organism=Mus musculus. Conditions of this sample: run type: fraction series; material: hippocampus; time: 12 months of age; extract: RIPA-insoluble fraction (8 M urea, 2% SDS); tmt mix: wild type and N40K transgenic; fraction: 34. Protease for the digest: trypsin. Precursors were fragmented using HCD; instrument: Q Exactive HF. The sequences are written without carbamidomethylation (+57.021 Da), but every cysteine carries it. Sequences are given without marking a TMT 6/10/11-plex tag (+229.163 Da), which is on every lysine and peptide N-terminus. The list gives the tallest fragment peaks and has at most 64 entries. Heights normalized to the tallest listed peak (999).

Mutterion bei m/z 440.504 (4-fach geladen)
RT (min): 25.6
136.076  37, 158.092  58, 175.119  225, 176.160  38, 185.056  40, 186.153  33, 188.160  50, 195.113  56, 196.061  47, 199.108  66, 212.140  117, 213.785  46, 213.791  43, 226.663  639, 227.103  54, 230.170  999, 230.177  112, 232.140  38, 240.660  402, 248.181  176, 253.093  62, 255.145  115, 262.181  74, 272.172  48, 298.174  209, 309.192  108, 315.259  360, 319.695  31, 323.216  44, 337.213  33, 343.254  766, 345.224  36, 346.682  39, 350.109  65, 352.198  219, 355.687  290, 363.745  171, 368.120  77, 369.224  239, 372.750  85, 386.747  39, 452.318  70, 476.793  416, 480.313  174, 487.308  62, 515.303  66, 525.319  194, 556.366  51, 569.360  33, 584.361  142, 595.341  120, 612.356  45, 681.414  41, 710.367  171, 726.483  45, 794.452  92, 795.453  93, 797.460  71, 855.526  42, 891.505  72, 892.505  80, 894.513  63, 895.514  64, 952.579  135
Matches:
* LHDDPPQ[Deamidated]KPPR (confidence 0.99)
Matched intensity: 70%
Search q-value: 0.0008
Species: Mus musculus
Neutral mass: 1757.987 Da
Ion assignments:
175.119: y1 +R
272.172: y2 +P
369.224: y3 +P
726.483: y4 +K
363.745: y4^2+
855.526: y5 +Q[Deamidated]
952.579: y6 +P
476.793: y6^2+
525.319: y7^2+ +P
343.254: b1 +L
480.313: b2 +H
240.660: b2^2+
595.341: b3 +D
298.174: b3^2+
710.367: b4 +D
355.687: b4^2+
158.092: y1-NH3
255.145: y2-NH3
352.198: y3-NH3
346.682: b4-H2O^2+
315.259: a1
452.318: a2
195.113: PP internal
199.108: PQ[Deamidated]-CO internal
227.103: PQ[Deamidated] internal
253.093: HD internal
368.120: HDD internal
487.308: Q[Deamidated]K internal
584.361: PQ[Deamidated]K internal
681.414: PPQ[Deamidated]K internal
230.170: intact tag